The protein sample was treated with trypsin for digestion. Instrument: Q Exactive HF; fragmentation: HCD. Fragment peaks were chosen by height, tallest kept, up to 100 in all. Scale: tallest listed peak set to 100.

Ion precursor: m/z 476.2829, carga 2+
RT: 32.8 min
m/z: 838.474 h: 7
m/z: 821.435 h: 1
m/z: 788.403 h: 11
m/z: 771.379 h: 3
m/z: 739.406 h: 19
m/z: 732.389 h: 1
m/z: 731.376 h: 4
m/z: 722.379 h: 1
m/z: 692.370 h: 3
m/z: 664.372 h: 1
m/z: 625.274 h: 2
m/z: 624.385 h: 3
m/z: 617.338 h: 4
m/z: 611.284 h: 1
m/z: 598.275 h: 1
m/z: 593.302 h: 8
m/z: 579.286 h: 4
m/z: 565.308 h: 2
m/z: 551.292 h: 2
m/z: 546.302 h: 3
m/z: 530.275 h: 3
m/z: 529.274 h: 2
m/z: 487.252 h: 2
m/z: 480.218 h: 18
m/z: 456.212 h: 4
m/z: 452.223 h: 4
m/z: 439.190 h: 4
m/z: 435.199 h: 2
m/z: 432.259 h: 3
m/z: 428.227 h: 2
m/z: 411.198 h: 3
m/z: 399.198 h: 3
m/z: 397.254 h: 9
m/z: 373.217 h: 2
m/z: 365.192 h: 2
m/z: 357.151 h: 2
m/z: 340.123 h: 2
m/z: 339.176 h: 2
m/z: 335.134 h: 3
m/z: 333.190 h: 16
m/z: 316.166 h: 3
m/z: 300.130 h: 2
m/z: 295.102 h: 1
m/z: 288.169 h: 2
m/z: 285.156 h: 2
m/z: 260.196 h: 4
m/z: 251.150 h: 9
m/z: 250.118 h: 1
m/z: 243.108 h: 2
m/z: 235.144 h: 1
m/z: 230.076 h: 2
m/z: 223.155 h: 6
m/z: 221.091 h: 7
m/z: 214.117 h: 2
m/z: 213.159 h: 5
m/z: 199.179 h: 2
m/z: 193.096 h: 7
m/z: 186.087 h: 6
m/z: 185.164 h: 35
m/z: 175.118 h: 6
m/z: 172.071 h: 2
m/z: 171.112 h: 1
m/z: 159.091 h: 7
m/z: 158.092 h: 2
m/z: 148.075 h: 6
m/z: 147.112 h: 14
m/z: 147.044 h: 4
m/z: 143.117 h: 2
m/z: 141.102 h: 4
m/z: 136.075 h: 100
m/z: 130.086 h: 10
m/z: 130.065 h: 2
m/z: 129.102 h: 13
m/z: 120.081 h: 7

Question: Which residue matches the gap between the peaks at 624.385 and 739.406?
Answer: The spacing comes out at 115.021. That corresponds to aspartate (D), residue mass 115.027.

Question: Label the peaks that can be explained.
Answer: [(147.112, "y1 +K"), (260.196, "y2 +I"), (397.254, "y3 +H"), (624.385, "y5 +NI"), (739.406, "y6 +D"), (838.474, "y7 +V"), (213.159, "b2 +LV"), (692.370, "b6"), (129.102, "y1-H2O"), (130.086, "y1-NH3"), (722.379, "y6-NH3"), (185.164, "a2"), (664.372, "a6"), (365.192, "int NIH"), (480.218, "int DNIH")]

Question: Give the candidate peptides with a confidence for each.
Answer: LVDNIHIK, probability 99%
Probably mixed in: YGNANVWK [z=2] - b2 221.091, y2 333.190, b3 335.134, y3 432.259, y4 546.302, y5 617.338, y6 731.376, y7 788.403